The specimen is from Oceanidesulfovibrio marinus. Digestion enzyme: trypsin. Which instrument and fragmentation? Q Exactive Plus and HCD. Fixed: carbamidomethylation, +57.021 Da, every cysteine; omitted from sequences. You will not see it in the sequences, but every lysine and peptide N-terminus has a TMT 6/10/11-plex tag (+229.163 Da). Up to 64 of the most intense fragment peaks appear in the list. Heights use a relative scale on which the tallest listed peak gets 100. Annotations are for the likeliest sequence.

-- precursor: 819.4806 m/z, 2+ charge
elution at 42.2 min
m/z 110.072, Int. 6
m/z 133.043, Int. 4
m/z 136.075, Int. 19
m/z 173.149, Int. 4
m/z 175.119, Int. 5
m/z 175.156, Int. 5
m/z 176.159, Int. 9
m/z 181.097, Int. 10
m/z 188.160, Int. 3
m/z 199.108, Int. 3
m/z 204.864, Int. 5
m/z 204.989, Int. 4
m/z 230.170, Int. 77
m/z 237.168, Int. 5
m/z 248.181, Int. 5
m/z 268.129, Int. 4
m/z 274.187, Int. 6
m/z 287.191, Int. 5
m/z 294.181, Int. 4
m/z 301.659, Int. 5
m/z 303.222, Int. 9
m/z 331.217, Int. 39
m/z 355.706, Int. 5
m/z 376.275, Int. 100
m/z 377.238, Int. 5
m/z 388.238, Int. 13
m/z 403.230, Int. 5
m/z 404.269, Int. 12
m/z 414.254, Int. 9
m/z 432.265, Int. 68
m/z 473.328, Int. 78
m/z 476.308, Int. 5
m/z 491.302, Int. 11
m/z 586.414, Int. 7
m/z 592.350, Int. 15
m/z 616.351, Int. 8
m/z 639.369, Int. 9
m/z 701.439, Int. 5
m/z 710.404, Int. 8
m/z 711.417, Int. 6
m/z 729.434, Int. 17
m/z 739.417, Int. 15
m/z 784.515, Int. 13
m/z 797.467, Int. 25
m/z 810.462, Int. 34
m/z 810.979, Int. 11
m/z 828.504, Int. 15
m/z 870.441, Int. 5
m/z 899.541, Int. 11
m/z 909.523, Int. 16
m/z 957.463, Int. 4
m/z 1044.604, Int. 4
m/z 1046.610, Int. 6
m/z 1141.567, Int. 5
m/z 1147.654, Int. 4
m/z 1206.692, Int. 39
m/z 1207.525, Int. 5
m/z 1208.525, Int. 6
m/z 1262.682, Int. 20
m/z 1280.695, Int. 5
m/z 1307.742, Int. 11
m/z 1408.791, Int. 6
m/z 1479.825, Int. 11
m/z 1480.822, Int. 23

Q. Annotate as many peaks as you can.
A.
y1: 376.275
y2: 491.302
y3: 592.350
y4: 739.417
y5: 810.462
y6: 909.523
y9: 1206.692
y10: 1307.742
b1: 331.217
b2: 432.265
b4: 616.351
b5: 729.434
b6: 828.504
b7: 899.541
b8: 1046.610
b9: 1147.654
b10: 1262.682
b2-H2O: 414.254
b5-H2O: 711.417
a1: 303.222
a2: 404.269
a5: 701.439
int TP-H2O: 181.097
int TP: 199.108
cleaved tag: 230.170

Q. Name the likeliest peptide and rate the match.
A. TTPSIVAFTDK
Chance of being right: 0.99

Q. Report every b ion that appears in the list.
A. b1, b2, b4, b5, b6, b7, b8, b9 and b10.

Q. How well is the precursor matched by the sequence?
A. With a calculated m/z of 819.4794, the error comes to +1.5 ppm.